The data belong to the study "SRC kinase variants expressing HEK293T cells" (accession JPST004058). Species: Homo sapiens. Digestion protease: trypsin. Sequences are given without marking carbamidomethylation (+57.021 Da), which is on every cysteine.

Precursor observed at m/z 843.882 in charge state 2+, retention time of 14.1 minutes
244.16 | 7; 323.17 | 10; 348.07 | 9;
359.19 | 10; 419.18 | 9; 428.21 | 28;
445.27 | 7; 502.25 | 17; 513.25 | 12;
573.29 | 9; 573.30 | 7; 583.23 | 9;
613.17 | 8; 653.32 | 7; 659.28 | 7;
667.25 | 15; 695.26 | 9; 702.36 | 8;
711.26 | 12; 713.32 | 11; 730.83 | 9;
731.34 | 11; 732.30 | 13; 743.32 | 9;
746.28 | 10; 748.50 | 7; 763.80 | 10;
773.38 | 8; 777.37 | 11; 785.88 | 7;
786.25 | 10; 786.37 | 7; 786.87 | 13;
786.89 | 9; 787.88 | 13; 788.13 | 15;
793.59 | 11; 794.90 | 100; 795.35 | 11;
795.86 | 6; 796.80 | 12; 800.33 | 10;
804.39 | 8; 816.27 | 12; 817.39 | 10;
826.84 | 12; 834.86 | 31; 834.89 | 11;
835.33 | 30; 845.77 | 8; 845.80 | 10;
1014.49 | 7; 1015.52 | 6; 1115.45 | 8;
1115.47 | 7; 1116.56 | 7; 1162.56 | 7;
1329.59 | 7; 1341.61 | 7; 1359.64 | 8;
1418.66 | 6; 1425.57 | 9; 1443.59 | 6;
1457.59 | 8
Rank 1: KTES[Phospho]FQNAQAGSNPK
ID confidence: 0.98
Also possible: none
Modified residues: phosphorylation on S4
Calculated monoisotopic mass: 1685.7410 Da
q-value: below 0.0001
Protein match: A-kinase anchor protein 1, mitochondrial (AKAP1, Q92667)
Residues: 589-603
Protein's organism: Homo sapiens
Observed mass: 1685.749 Da
Identified fragments: {"y2": 244.16, "y5": 502.25, "y6": 573.30, "y10": 1014.49, "y13": 1457.59, "b3": 359.19, "b13": 1443.59, "y13-H3PO4": 1359.64, "y14-H3PO4 2+": 730.83, "b4-H3PO4": 428.21, "b7-H3PO4": 817.39, "b13-H2O": 1425.57, "precursor-H3PO4 2+": 794.90, "precursor-H2O 2+": 834.86}